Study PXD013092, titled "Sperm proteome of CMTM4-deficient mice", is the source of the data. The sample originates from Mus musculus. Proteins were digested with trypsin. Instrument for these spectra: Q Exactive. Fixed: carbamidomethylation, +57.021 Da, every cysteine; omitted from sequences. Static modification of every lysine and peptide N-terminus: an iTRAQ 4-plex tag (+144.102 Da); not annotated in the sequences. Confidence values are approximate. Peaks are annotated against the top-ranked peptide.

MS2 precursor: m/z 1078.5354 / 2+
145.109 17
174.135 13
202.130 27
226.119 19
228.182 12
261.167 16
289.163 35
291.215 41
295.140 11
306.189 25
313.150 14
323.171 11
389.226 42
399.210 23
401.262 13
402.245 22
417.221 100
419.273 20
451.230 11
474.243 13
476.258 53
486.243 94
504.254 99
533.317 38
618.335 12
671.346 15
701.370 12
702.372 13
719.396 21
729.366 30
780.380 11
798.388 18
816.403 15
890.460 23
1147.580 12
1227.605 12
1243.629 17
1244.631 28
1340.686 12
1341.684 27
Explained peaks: b3 (417.221); b4 (504.254); b4-H2O (486.243); a4 (476.258); a3 (389.226); y1 (291.215); y3 (533.317); b2 (289.163); b6 (729.366); b1 (202.130); y6 (890.460); b3-H2O (399.210); y2-NH3 (402.245); y4 (719.396); y2 (419.273); internal-PQ (226.119); b7-H2O (798.388); tag ion (145.109); y10 (1243.629); a2 (261.167); b7 (816.403); internal-QSP (313.150); y2-H2O (401.262); y4-NH3 (702.372); a1 (174.135); y11 (1340.686); a6 (701.370); internal-PPGAQ (451.230); internal-PPGA (323.171); internal-QSP-H2O (295.140)
Best candidate: GSQSPQSPPGAQGNWNQK
How sure: 0.99
Competing matches: nothing close
Modifications: only the fixed ones | Calculated mass: 2155.0650 Da | Share of listed intensity explained: 84% | Cleavages seen: 12 of 17 | Species: Mus musculus | Stretches of unproven order: P5-Q6, P9-Q12, G13-N14